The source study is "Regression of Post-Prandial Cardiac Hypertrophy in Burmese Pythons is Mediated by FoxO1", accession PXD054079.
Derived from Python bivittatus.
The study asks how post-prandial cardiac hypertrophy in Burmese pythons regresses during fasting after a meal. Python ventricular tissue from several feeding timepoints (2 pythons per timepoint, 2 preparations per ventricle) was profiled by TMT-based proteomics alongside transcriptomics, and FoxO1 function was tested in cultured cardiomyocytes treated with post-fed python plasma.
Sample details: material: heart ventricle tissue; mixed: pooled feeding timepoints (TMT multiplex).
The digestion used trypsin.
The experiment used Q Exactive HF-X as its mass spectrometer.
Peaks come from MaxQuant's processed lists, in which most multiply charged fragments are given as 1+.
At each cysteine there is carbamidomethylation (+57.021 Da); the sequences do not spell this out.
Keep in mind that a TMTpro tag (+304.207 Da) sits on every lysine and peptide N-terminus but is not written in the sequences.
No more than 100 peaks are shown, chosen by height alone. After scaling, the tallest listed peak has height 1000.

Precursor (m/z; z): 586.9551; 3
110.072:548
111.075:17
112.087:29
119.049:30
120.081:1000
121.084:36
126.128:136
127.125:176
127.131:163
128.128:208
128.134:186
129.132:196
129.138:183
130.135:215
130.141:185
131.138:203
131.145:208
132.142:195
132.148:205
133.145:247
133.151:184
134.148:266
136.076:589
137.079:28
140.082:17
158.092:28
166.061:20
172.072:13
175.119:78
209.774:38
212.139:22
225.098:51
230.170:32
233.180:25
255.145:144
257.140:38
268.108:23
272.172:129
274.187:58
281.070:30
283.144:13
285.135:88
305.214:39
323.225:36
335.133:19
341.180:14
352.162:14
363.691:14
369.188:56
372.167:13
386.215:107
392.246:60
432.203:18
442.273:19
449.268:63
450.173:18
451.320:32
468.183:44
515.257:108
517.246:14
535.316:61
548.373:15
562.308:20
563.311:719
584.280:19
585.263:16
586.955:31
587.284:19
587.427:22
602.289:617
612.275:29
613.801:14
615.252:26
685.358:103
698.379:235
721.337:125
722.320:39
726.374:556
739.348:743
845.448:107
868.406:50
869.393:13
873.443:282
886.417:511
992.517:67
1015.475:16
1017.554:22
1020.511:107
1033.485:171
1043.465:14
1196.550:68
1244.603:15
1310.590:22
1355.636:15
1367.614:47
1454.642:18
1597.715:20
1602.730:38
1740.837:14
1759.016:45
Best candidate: SGNYFFHSENPR
Confidence: 0.99
Modifications: only the fixed ones
Elemental formula: C73[13C]7H112N20[15N]2O23
Explained intensity: 93%
Backbone bonds with an ion: 11 of 11
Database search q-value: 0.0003
Taxon: Python bivittatus
Measured neutral mass: 1757.843 Da
Assigned peaks: H immonium = 110.072 | H immonium M+1 = 111.075 | R-NH3 immonium = 112.087 | F immonium = 120.081 | F immonium M+1 = 121.084 | reporter ion = 126.128 | reporter ion = 127.125 | reporter ion = 127.131 | reporter ion = 128.128 | reporter ion = 128.134 | reporter ion = 129.132 | reporter ion = 129.138 | reporter ion = 130.135 | reporter ion = 130.141 | reporter ion = 131.138 | reporter ion = 131.145 | reporter ion = 132.142 | reporter ion = 132.148 | reporter ion = 133.145 | reporter ion = 133.151 | reporter ion = 134.148 | Y immonium = 136.076 | Y immonium M+1 = 137.079 | y1-NH3 = 158.092 | internal GN = 172.072 | y1 = 175.119 | internal HS = 225.098 | y2-NH3 = 255.145 | internal FH-CO = 257.140 | y2 = 272.172 | internal FH = 285.135 | intact tag = 305.214 | internal GNY = 335.133 | y3-NH3 = 369.188 | internal FHS = 372.167 | y3 = 386.215 | b1 = 392.246 | internal FFH = 432.203 | b2 = 449.268 | internal HSEN = 468.183 | y4 = 515.257 | y8 2+ = 517.246 | a3 = 535.316 | b3 = 563.311 | y5-H2O = 584.280 | y5-NH3 = 585.263 | p 3+ = 586.955 | p 3+ M+1 = 587.284 | y5 = 602.289 | b8-H2O 2+ = 613.801 | a4 = 698.379 | y6-H2O = 721.337 | y6-NH3 = 722.320 | b4 = 726.374 | y6 = 739.348 | a5 = 845.448 | y7-H2O = 868.406 | y7-NH3 = 869.393 | b5 = 873.443 | y7 = 886.417 | a6 = 992.517 | y8-H2O = 1015.475 | b6 = 1020.511 | y8 = 1033.485 | y9 = 1196.550 | b8 = 1244.603 | y10 = 1310.590 | b9-H2O = 1355.636 | y11 = 1367.614